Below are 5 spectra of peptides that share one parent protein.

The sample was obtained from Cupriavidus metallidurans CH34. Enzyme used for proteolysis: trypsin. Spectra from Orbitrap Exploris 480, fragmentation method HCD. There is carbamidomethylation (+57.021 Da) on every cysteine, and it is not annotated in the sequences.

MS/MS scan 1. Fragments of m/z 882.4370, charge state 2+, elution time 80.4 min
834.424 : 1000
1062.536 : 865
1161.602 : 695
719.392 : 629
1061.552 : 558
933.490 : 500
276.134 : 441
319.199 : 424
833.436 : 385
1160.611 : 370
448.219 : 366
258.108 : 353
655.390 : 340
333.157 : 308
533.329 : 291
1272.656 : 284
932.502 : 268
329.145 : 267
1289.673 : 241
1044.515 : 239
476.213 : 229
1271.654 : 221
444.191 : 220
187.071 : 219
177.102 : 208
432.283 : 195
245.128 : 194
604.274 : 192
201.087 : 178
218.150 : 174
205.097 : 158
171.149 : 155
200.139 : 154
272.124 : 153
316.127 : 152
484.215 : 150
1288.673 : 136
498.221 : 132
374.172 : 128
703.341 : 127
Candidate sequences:
1) AAEGFQVEVNGETLTAK - 0.90
What each peak is:
719.392	y7
1061.552	y10
319.199	y3
833.436	y8
1160.611	y11
448.219	a5
258.108	int. AEG
333.157	int. GFQ
533.329	y5
1272.656	y12-NH3+i
932.502	y9
329.145	b4
1044.515	y10-NH3
476.213	b5
1271.654	y12-NH3
432.283	y4
604.274	b6
218.150	y2
200.139	y2-H2O
272.124	b3
1288.673	y12
703.341	b7

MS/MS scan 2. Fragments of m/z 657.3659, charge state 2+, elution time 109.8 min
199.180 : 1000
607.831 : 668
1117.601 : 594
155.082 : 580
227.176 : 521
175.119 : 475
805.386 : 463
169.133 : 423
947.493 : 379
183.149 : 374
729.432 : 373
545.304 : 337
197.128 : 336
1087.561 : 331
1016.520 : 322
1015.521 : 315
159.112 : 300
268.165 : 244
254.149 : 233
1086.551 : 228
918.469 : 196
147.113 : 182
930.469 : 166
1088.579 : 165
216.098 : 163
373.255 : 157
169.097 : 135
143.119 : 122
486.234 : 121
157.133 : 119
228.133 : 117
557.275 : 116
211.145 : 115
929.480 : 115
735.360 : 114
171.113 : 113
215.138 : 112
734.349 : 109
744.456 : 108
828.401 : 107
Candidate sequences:
1) VPGIW[Dioxidation]AIGDVVR - 0.90
What each peak is:
607.831	y11²⁺
1117.601	y10
175.119	y1
169.133	a2
947.493	y8
729.432	y7
545.304	y5
197.128	b2
268.165	int. PGI
254.149	b3
930.469	y8-NH3
373.255	y3
486.234	int. PGIW[Dioxidation]
557.275	int. PGIW[Dioxidation]A
929.480	y8-H2O

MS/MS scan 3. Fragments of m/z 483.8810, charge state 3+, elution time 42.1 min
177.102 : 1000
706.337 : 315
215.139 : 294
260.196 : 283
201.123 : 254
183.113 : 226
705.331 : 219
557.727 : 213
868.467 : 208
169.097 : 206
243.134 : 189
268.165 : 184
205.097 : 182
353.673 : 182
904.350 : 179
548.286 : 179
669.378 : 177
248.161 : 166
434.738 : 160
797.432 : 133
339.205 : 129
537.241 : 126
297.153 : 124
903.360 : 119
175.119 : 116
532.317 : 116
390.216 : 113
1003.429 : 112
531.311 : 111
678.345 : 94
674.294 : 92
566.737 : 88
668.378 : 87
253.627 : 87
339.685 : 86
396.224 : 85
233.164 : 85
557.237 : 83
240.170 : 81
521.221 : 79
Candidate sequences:
1) GFIEVDDHCQ[Deamidated]TK - 0.99
What each peak is:
177.102	a2
557.727	y9-H2O²⁺
205.097	b2
904.350	y7
248.161	y2
537.241	y4
1003.429	y8
674.294	y5
566.737	y9²⁺

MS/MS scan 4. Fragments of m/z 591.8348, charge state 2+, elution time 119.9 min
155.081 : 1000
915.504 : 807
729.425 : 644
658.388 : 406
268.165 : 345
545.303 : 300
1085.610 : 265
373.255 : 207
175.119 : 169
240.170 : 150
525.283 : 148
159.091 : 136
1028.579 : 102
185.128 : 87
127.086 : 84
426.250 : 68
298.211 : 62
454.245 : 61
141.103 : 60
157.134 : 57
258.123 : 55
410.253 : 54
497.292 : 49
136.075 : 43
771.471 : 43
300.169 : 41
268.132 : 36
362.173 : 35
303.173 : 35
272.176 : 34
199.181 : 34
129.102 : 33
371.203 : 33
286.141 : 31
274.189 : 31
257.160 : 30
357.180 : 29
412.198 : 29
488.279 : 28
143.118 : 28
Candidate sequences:
1) PGIWAIGDVVR - 0.99
What each peak is:
155.081	b2
915.504	y8
729.425	y7
658.388	y6
268.165	b3
545.303	y5
1085.610	y10
373.255	y3
175.119	y1
240.170	a3
525.283	b5
159.091	W immonium
1028.579	y9
185.128	int. AI
127.086	a2
426.250	a4
454.245	b4
157.134	int. AI-CO
258.123	int. WA
300.169	int. IW
272.176	int. IW-CO
286.141	int. IGD
274.189	y2
257.160	y2-NH3
488.279	y4

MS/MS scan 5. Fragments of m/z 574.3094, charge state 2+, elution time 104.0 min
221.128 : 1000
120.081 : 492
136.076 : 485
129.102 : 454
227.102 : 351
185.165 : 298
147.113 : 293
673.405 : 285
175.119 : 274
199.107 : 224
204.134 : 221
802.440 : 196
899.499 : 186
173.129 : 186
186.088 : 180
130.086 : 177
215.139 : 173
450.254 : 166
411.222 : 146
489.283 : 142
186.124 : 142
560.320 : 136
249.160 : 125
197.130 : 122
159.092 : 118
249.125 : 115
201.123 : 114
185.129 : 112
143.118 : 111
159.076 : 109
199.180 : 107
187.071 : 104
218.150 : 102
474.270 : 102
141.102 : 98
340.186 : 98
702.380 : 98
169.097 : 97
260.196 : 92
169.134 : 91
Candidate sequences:
1) TFPEIAWVGK - 0.99
What each peak is:
221.128	a2
120.081	F immonium
129.102	y1-H2O
227.102	int. PE
147.113	y1
673.405	y6
199.107	int. PE-CO
204.134	y2
802.440	y7
899.499	y8
130.086	y1-NH3
450.254	y8²⁺
411.222	int. PEIA
489.283	y4
186.124	y2-H2O
560.320	y5
159.092	W immonium
249.125	b2
185.129	int. IA
340.186	int. PEI

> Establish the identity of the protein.
Dihydrolipoyl dehydrogenase (odhL, Q1LLP9).

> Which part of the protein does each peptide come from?
AAEGFQVEVNGETLTAK (130-146), GFIEVDDHCQTK (301-312), VPGIWAIGDVVR (313-324), PGIWAIGDVVR (314-324), TFPEIAWVGK (361-370).

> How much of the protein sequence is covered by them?
51 of the 474 residues, or 11%.